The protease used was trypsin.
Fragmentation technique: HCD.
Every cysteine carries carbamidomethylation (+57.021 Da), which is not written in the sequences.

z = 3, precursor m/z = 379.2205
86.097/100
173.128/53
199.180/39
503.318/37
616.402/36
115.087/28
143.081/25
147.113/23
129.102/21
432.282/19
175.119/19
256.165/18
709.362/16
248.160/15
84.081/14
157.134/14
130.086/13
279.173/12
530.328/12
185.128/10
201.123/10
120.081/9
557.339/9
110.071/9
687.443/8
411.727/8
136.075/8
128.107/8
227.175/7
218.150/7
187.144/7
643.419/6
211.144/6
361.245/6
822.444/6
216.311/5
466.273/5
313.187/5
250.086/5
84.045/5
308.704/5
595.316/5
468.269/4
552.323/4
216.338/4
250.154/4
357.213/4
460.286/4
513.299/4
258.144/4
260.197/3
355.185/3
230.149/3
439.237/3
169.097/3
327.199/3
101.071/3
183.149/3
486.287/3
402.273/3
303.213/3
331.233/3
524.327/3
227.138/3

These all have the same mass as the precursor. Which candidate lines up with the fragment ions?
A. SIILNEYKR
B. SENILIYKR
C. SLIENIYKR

A - SIILNEYKR.

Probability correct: 99%
Annotation: imm. L/I = 86.10, a2 = 173.13, y1 = 175.12, y5 = 709.36, imm. K-NH3 = 84.08, b2 = 201.12, y6++ = 411.73, imm. Y = 136.08, y6 = 822.44, y3 = 466.27, imm. E-H2O = 84.05, y4 = 595.32, y7++ = 468.27, y5++ = 355.19, y2 = 303.21
Looks chimeric with: AALAALTK (2+, m/z 379.74): b2 = 143.08, y1 = 147.11, y2 = 248.16, b3 = 256.17, b4 = 327.20, y3 = 361.25, y4 = 432.28, y5 = 503.32, y6 = 616.40, y7 = 687.44